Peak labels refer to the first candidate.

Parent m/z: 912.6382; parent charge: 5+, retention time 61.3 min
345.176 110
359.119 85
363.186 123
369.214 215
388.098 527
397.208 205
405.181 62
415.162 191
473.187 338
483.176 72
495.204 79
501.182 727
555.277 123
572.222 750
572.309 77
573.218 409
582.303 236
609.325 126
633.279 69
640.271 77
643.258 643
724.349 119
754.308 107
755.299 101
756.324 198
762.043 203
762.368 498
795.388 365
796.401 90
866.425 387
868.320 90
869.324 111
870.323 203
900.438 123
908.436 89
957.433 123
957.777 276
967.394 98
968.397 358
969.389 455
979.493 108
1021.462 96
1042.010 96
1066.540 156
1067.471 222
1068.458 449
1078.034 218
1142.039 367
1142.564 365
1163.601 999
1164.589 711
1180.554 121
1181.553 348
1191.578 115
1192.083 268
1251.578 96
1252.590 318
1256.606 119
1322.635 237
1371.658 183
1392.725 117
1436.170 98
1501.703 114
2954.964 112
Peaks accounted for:
363.186	y3 +ESK
609.325	y5 +FV
724.349	y6 +D
795.388	y7 +A
866.425	y8 +A
1066.540	y10 +SL
1163.601	y11 +P
582.303	y11(2+)
1042.010	b16(2+)
1142.039	b18(2+) +AE
1191.578	b19(2+) +V
345.176	y3-H2O
359.119	int END
369.214	int PSLA
397.208	int PADL
415.162	int MPAD
555.277	int PSLAAD
1192.083	b19(2+)+i
Best match: LK(cam)EC(cam)C(cam)EKPLLEKSHC(cam)IAEVENDEMPADLPSLAADFVESK, 10%; else LKEC(cam)C(cam)EK(cam)PLLEKSHC(cam)IAEVENDEMPADLPSLAADFVESK, 10%; else LKEC(cam)C(cam)EKPLLEK(cam)SHC(cam)IAEVENDEMPADLPSLAADFVESK, 10%; else another sequence or form, 70%
The site of the modification is ambiguous.

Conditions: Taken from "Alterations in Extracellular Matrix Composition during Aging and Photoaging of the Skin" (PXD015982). Origin (species): Homo sapiens. Sample details: material: skin, inner arm (sun-protected); extract: cellular fraction (NaCl/CHAPS). The protein sample was treated with trypsin for digestion. The data come from LTQ Orbitrap Velos.